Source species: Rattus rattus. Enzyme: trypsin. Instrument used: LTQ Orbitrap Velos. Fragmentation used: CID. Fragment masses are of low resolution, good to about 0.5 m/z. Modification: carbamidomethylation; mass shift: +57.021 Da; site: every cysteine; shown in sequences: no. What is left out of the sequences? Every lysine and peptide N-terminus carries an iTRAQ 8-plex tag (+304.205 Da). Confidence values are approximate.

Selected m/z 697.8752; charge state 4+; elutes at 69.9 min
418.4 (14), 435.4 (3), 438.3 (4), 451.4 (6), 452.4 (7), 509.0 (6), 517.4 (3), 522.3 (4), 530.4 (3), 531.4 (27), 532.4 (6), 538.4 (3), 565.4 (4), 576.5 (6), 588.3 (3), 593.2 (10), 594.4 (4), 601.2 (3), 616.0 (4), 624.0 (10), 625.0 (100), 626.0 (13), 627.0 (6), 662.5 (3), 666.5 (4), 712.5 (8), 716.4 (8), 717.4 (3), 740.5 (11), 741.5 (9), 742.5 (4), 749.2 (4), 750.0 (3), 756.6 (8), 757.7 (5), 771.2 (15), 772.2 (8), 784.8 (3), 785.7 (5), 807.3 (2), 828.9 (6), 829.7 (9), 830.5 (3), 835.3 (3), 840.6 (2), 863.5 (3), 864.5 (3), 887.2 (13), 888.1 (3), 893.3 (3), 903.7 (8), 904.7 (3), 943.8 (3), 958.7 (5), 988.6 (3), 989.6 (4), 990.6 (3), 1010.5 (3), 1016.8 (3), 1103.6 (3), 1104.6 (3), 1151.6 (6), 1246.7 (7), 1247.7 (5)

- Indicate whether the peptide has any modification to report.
  Yes. What should be reported: oxidation on M16.

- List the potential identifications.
  1. ILPQFLDDFFPPQDVM(+15.99)NK (confidence 99%)

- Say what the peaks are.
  {"y8^2": 625.0, "b2": 531.4, "b10^2": 771.2, "b1": 418.4, "y12^2": 887.2, "b8^2": 624.0, "y11^2": 829.7, "b4": 756.6, "b5": 903.7, "y3": 712.5, "b8": 1246.7, "y1": 451.4, "b2 iso1": 532.4, "y7": 1151.6, "b4 iso1": 757.7, "b8 iso1": 1247.7, "y2": 565.4, "b14^2": 989.6, "b5 iso1": 904.7}

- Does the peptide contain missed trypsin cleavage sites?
  No.

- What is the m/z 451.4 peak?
  Ion y1 is the peak at m/z 451.4: the last residue (K), charge 1+.

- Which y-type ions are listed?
  y1, y2, y3, y7, y8, y11 and y12.